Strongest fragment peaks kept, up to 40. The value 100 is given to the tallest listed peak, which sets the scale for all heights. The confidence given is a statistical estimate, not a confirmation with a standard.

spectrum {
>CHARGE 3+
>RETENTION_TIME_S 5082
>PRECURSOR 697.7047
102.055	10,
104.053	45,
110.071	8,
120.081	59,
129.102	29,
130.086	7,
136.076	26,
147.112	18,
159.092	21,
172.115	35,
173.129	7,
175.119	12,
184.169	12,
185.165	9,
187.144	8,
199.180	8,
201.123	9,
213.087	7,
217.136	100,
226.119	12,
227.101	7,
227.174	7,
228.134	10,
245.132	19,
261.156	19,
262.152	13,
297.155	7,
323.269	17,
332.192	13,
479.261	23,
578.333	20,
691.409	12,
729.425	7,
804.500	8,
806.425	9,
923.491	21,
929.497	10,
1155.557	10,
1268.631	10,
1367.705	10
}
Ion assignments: imm E = 102.055, imm M = 104.053, imm F = 120.081, y1-H2O = 129.102, y1-NH3 = 130.086, y1 = 147.112, a2 = 217.136, b2 = 245.132, y2 = 261.156, y3 = 332.192, y4 = 479.261, y5 = 578.333, y6 = 691.409, b14++ = 806.425, y16++ = 923.491
Putative IDs:
1. MLQEDELRDAVVLVFANK isolated at M+1	90%
PTMs: none
Explained intensity: 58%
Bonds covered: 7 of 17
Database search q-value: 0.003
Residues whose order the peaks leave open: M1-L2, Q3-V12

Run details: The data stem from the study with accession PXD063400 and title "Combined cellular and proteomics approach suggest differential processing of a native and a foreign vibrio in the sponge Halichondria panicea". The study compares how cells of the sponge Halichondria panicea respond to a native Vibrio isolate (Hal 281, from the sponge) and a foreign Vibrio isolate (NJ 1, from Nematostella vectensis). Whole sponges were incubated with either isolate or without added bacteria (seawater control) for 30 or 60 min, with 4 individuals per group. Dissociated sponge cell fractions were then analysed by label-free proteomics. Conditions of this sample: organism: Halichondria panicea; material: dissociated sponge cells. Peptides were produced with trypsin as the protease. Fragmentation: HCD; instrument: Q Exactive Plus.